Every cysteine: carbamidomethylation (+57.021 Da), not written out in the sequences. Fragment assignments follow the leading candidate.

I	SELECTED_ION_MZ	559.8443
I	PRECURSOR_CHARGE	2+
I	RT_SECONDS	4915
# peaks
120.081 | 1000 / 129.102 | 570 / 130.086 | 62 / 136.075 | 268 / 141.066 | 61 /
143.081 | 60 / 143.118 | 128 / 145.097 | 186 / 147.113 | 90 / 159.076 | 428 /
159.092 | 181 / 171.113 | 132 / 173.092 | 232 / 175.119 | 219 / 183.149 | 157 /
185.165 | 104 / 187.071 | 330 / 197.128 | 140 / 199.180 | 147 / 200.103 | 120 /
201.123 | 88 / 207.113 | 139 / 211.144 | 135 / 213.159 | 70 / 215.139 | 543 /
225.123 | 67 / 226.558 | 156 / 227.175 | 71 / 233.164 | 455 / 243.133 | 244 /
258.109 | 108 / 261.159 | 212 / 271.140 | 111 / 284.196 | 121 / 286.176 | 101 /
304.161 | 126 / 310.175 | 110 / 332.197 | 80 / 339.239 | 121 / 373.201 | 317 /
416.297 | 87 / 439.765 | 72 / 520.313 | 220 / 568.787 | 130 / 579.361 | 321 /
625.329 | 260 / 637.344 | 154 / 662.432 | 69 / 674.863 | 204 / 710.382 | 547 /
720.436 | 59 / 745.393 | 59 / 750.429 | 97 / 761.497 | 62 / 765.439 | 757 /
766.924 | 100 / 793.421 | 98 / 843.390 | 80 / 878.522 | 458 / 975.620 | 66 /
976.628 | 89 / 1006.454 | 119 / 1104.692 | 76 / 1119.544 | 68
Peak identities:
- 310.175: y2
- 520.313: y4
- 720.436: y6
- 173.092: b2
- 286.176: b3
- 145.097: a2
- 136.075: Y immonium
Top hit: TALISIPLKY
Posterior probability: 55%

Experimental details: Biological source: Fervidobacterium pennivorans DSM 9078. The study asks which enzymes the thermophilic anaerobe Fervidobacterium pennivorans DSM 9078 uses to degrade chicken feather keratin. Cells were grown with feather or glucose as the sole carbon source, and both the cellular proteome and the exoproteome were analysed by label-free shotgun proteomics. The protease here was trypsin. The instrument was Orbitrap Exploris 480.